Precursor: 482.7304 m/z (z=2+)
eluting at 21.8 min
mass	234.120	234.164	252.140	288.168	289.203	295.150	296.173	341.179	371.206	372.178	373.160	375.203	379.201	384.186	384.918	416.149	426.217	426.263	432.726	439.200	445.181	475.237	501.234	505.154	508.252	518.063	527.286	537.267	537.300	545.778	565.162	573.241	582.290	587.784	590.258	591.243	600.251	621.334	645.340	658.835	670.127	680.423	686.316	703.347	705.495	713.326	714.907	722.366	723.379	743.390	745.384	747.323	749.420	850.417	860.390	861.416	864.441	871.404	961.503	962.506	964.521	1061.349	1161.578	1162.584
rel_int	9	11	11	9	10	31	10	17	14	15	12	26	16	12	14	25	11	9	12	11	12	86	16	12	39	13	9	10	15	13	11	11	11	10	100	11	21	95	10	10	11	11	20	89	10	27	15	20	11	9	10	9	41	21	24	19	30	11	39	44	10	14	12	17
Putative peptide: NFLDYHR
Match confidence: fairly confident
Modified residues: none
Elemental formula: C44H61N13O12
Calculated monoisotopic mass: 963.4563 Da
Backbone bonds with an ion: 4 of 6
Order taken from the database: Y5-R7
What each peak is: 234.120 = a2, 295.150 = y2-NH3, 375.203 = b3, 475.237 = y3, 573.241 = y4-NH3, 590.258 = y4, 686.316 = y5-NH3, 703.347 = y5, 850.417 = y6

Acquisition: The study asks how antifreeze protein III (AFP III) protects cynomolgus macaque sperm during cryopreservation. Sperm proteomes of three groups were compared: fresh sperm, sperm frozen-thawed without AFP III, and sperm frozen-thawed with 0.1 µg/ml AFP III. Recorded for this sample: organism: Macaca fascicularis; material: sperm. The digest was prepared with trypsin. Analysis was carried out on timsTOF Pro.